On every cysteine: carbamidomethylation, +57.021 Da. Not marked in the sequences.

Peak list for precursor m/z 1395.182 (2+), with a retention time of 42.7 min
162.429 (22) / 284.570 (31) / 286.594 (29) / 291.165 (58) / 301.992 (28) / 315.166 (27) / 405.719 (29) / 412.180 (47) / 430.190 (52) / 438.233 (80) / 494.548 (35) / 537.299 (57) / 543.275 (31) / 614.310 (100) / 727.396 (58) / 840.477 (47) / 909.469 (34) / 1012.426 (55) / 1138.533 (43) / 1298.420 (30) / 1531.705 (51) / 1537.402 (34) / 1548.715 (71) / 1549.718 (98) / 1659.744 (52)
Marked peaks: 291.165 y3 +SGK, 438.233 y4 +F, 537.299 y5 +V, 909.469 y9, 1548.715 y16, 315.166 b3 +DKA, 430.190 b4 +D, 614.310 b6 +AI, 727.396 b7 +L, 840.477 b8 +L, 1531.705 y16-17, 1659.744 y17-17, 412.180 b4-18, 1549.718 y16 isotope
Best hit: DKADAILLSWQPGQEGGNSVADVFSGK, fairly high
Modifications: none; Intensity explained: 69%; Bond coverage: 10 of 26; From protein: Candidate beta-glucosidase Glycoside hydrolase family 3 (Fjoh_3392, A5FEF5); Residues: 582-608; Species: Flavobacterium johnsoniae; Neutral mass: 2788.349 Da; Order not shown by the fragments: D1-A3, A5-I6, S9-Q11, P12-N18, S19-D22, S25-K27

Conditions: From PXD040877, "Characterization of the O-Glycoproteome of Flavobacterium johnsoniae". Sampled organism(s): Flavobacterium johnsoniae UW101. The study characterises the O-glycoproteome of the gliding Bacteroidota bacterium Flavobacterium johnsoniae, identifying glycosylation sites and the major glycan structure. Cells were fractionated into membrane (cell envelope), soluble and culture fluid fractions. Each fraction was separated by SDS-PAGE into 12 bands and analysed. Recorded for this sample: strain: UW101; material: soluble fraction; extract: SDS-PAGE gel bands, trypsin digest. enzyme=trypsin. Spectrometer: Orbitrap Fusion Lumos.